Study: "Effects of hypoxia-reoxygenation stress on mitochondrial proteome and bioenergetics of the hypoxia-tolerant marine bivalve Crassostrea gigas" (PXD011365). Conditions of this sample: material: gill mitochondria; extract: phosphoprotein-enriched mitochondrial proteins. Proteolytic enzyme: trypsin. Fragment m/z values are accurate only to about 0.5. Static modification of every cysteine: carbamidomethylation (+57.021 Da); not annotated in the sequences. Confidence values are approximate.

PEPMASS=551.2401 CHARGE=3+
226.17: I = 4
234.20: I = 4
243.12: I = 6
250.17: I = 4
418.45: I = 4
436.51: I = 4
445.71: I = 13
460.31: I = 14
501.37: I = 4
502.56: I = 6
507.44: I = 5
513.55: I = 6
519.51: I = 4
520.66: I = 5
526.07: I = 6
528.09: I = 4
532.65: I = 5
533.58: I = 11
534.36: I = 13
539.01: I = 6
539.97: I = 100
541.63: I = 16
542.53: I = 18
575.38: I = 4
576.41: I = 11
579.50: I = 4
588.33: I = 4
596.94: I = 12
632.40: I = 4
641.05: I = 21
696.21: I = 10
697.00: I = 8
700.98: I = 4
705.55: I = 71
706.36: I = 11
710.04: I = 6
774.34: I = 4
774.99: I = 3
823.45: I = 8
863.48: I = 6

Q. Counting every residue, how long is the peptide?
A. 14 residues.

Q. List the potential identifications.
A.
  NQEEFDEGKDPESK 99%

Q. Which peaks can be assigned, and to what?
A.
  234.20 y2
  460.31 y4
  575.38 y5
  445.71 y8^2
  576.41 y10^2
  641.05 y11^2
  705.55 y12^2
  243.12 b2
  501.37 b4
  596.94 b10^2
  710.04 b12^2
  696.21 y12-H2O^2
  226.17 b2-NH3

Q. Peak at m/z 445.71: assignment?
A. The ion at m/z 445.71 is y8^2, corresponding to the last 8 residues (EGKDPESK), charge 2+.

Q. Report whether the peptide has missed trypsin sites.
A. Yes: after K9 (1 in all).

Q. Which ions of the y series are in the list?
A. y2, y4, y5, y8, y10, y11 and y12.